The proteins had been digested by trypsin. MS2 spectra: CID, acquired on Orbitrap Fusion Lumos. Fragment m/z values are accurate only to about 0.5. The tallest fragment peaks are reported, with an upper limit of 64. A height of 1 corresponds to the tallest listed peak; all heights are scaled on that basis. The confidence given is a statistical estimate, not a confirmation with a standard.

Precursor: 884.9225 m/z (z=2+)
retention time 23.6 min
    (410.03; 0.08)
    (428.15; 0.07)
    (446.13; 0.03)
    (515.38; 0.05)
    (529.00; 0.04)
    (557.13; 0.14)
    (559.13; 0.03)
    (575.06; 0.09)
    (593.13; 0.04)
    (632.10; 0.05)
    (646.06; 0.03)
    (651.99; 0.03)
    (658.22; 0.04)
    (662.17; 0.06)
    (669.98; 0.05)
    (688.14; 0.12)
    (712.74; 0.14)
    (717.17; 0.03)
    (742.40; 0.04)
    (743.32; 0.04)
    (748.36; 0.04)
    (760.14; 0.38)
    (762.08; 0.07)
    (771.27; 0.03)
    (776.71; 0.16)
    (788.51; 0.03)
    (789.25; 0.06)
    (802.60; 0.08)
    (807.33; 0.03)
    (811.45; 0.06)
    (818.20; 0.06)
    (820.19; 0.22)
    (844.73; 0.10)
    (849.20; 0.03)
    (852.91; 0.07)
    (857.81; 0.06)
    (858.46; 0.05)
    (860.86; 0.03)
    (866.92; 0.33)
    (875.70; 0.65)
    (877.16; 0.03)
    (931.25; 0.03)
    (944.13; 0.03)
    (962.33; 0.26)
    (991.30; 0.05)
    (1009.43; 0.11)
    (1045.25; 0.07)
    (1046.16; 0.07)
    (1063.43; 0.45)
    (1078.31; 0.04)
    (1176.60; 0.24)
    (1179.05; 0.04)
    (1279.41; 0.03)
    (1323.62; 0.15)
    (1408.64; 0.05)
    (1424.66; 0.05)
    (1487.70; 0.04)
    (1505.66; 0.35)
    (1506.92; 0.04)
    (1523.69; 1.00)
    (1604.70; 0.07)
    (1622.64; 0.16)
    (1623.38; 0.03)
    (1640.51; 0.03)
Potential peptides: {"ESGATFLTSDNREDVK": 0.99}
Theoretical neutral mass: 1767.8275 Da
Bonds covered: 13 of 15
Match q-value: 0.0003
Observed mass: 1767.830 Da
Assignments: 760.14 [y6], 962.33 [y8], 1063.43 [y9], 1176.60 [y10], 1323.62 [y11], 1424.66 [y12], 712.74 [y12²⁺], 748.36 [y13²⁺], 776.71 [y14²⁺], 820.19 [y15²⁺], 446.13 [b5], 593.13 [b6], 807.33 [b8], 1009.43 [b10], 1279.41 [b12], 1408.64 [b13], 1523.69 [b14], 1622.64 [b15], 742.40 [y6-H2O], 743.32 [y6-NH3], 858.46 [y7-NH3], 428.15 [b5-H2O], 575.06 [b6-H2O], 688.14 [b7-H2O], 789.25 [b8-H2O], 991.30 [b10-H2O], 1505.66 [b14-H2O], 1604.70 [b15-H2O], 875.70 [precursor-H2O²⁺]